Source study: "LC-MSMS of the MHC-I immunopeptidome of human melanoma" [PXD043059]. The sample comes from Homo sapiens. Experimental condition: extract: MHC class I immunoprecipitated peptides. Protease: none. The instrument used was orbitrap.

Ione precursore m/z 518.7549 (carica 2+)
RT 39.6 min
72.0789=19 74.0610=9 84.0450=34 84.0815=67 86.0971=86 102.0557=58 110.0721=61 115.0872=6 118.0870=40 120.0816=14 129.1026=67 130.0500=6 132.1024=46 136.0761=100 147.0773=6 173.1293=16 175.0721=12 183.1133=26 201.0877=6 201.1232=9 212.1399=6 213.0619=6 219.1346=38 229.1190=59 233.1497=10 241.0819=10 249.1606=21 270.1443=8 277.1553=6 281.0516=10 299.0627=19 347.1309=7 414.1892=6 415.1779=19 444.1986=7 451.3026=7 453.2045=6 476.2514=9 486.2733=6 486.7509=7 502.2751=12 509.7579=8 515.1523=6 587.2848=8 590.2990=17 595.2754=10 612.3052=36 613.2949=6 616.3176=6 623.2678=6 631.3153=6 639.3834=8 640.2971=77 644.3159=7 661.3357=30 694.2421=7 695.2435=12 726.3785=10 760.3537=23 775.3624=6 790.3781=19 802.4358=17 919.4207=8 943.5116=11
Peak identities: y1+ = 118.0870 | b4+ = 476.2514 | b5+ = 590.2990 | b6+ = 661.3357 | b7+ = 790.3781 | b8+ = 919.4207 | y2-H2O+ = 229.1190 | b2-CH4SO+ = 212.1399 | b7-CH4SO+ = 726.3785 | parent-CH4SO++ = 486.7509 | E-H2O immonium = 84.0450 | K-NH3 immonium = 84.0815 | L/I immonium = 86.0971 | E immonium = 102.0557
Match: KM[Oxidation]SINAEEV
Chance of being right: 99%
Mods: oxidation on M2
Molecular formula: C42H73N11O17S
Calculated mass: 1035.4907 Da
Precursor mass error: +4.4 ppm
Cleavages seen: 5 of 8
Protein match: Sodium/potassium-transporting ATPase subunit alpha-1 (ATP1A1, P05023)
Residues: 177-185
Taxon: Homo sapiens
Precursor neutral mass: 1035.495 Da
Stretches of unproven order: K1-I4